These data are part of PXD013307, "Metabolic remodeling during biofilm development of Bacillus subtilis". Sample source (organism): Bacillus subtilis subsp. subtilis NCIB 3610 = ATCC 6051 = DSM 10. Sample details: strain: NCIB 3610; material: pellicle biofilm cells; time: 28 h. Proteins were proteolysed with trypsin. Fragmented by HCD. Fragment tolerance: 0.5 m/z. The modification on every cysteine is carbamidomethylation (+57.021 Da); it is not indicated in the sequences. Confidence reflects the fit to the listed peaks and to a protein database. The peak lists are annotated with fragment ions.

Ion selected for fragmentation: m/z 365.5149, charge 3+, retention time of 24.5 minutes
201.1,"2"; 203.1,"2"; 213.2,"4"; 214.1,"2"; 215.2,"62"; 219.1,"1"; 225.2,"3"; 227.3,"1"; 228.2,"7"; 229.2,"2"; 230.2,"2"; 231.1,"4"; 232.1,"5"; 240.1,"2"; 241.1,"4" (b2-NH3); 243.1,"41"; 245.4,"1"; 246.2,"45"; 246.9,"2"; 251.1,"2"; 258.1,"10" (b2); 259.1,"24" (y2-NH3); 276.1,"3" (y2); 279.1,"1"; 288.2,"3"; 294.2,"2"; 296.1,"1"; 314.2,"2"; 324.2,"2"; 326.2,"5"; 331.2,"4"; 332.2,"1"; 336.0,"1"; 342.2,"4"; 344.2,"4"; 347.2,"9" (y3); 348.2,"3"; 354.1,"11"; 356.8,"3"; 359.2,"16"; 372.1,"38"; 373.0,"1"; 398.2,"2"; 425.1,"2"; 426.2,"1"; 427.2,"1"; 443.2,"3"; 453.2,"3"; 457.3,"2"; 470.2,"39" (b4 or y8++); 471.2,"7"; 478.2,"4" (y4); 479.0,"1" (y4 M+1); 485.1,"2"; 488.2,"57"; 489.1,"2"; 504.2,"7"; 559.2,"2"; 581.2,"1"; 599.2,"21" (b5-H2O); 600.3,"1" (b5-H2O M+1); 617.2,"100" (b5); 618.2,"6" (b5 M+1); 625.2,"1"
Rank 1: RTPDFMAEK (confidence 90%)
Theoretical neutral mass: 1093.5226 Da; Protein match: Alkaline phosphatase 3 (phoB, P19405); Residues: 348-356; Order not shown by the fragments: R1-T2, P3-F5, E8-K9